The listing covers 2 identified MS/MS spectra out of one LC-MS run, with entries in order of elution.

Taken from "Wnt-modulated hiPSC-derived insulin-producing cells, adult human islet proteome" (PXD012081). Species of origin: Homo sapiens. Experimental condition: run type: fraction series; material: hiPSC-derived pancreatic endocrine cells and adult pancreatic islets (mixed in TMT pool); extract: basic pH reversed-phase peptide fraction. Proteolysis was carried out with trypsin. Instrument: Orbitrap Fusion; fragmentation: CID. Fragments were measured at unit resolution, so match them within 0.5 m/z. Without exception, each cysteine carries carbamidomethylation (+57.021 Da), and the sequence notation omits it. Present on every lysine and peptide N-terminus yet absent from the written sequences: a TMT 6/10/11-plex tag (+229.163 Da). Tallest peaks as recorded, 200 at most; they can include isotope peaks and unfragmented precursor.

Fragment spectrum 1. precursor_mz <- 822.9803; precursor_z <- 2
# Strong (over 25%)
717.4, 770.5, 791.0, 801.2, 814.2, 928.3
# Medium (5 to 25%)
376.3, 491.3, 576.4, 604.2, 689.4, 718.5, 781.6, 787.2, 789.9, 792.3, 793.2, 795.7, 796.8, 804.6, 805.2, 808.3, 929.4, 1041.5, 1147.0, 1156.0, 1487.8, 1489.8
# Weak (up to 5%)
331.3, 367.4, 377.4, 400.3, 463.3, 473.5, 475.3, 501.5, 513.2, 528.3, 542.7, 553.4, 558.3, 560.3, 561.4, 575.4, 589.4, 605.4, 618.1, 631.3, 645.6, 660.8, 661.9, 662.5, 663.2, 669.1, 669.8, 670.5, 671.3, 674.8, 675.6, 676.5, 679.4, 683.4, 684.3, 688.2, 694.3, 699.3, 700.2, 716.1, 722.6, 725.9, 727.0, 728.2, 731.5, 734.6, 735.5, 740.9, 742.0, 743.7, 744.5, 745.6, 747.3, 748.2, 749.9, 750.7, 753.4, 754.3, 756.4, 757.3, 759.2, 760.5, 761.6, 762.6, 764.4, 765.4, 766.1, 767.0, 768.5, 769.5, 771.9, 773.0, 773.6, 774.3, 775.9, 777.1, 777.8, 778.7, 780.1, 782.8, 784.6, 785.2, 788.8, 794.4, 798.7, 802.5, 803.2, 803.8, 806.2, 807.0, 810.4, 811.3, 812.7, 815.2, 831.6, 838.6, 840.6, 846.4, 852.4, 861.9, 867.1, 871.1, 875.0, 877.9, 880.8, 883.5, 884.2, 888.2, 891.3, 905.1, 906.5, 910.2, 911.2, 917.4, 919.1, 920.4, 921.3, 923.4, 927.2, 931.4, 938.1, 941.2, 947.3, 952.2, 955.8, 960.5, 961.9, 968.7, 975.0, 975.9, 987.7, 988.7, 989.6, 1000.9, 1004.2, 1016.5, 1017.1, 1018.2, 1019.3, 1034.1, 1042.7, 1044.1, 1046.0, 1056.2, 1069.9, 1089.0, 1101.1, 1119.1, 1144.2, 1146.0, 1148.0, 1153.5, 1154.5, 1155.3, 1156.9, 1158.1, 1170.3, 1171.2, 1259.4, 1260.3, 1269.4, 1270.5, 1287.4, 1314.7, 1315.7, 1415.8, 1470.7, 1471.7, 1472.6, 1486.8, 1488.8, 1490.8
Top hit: TCLIPNQNVK (confidence 0.99)
Backbone bonds with an ion: 6 of 9
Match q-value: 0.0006
Measured neutral mass: 1643.946 Da
Residues the ladder does not order: P5-Q7, N8-V9
Peak identities:
y1: 376.3
y1 M+1: 377.4
b2: 491.3
y3: 589.4
b3: 604.2
b3 M+1: 605.4
a4: 689.4
y4 or b4: 717.4
prec-H2O 2+: 814.2
y6: 928.3
y6 M+1: 929.4
y7: 1041.5
y7 M+1: 1042.7
y8: 1154.5
y8 M+1: 1155.3
y9: 1314.7
y9 M+1: 1315.7

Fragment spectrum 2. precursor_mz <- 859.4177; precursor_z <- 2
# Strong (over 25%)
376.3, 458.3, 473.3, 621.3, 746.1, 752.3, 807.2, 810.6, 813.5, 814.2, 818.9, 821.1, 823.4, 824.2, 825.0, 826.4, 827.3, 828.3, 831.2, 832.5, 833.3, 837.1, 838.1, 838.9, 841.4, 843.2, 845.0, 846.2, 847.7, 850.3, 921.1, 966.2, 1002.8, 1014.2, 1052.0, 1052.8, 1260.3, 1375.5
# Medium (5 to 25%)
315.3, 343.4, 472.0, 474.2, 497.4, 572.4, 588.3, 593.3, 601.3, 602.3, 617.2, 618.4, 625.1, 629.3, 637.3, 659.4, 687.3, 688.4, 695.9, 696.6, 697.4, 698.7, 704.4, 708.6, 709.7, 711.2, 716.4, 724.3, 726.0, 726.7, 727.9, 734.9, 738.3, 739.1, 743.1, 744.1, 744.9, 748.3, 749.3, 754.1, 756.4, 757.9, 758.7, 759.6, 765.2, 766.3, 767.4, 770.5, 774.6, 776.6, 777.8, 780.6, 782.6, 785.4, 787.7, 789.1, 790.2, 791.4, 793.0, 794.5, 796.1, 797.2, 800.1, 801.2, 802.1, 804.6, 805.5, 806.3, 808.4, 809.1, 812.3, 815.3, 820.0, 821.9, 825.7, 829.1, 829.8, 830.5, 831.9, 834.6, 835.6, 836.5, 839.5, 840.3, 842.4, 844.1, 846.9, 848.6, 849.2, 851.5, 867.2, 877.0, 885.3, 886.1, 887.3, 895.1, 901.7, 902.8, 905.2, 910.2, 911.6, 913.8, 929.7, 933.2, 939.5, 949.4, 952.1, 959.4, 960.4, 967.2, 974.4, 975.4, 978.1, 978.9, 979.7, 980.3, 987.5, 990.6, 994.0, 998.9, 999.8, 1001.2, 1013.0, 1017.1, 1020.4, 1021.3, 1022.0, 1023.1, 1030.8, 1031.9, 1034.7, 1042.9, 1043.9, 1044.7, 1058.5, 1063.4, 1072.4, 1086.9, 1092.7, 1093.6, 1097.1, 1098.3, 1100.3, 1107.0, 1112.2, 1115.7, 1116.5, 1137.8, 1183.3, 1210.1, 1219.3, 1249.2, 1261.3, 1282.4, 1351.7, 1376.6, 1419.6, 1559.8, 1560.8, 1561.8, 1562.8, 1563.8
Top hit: LDYMVTCAVCTR (confidence 0.90)
Backbone bonds with an ion: 7 of 11
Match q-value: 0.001
Measured neutral mass: 1716.821 Da
Residues the ladder does not order: T6-A8, C10-R12
Peak identities:
b2: 458.3
a3: 593.3
b3: 621.3
b4: 752.3
b5-H2O: 833.3
prec-H2O 2+: 850.3
y7: 867.2
y8: 966.2
y8 M+1: 967.2
b8: 1183.3
y10: 1260.3
y10 M+1: 1261.3
b9: 1282.4
y11: 1375.5
y11 M+1: 1376.6